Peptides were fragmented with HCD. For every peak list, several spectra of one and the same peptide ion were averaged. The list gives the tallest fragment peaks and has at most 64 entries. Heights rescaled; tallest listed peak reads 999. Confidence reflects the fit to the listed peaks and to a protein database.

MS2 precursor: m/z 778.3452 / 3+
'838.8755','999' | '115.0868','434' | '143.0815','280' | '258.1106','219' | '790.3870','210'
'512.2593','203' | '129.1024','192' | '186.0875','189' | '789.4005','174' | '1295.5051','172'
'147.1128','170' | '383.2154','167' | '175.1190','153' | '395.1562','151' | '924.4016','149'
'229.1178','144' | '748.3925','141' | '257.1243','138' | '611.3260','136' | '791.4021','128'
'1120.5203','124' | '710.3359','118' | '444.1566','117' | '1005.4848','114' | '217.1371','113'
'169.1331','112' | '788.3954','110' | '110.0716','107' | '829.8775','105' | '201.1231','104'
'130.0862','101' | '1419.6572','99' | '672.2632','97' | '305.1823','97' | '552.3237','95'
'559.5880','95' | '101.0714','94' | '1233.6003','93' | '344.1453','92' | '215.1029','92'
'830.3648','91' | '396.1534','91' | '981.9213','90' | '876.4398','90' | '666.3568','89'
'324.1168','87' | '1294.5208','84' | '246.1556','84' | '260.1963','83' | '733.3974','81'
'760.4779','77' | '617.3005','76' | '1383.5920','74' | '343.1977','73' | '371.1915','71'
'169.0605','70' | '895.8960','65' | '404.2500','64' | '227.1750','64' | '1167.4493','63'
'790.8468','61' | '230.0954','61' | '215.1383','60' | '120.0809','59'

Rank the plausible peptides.
1. [Carbamyl]-VDLDGNPC[Carbamidomethyl]GELDEQHVEHAR: 0.99

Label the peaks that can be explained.
mz,ion
101.0714,Imm-Q
110.0716,Imm-H
115.0868,a_1
143.0815,b_1
175.1190,y_1
201.1231,internal DL-CO
229.1178,internal DL
246.1556,y_2
258.1106,b_2
343.1977,a_3
344.1453,internal DLD
371.1915,b_3
383.2154,y_3
444.1566,internal PC[Carbamidomethyl]GE
512.2593,y_4
611.3260,y_5
617.3005,y_10(2+)
672.2632,internal PC[Carbamidomethyl]GELD
710.3359,y_12(2+)
748.3925,y_6
829.8775,y_14-H2O(2+)
830.3648,y_14-NH3(2+)
838.8755,y_14(2+)
876.4398,y_7
895.8960,y_15(2+)
924.4016,y_16(2+)
981.9213,y_17(2+)
1005.4848,y_8
1120.5203,y_9
1233.6003,y_10
1419.6572,y_12

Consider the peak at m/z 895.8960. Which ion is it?
Ion y_15(2+) is the peak at m/z 895.8960: the last 15 residues (NPCGELDEQHVEHAR), charge 2+.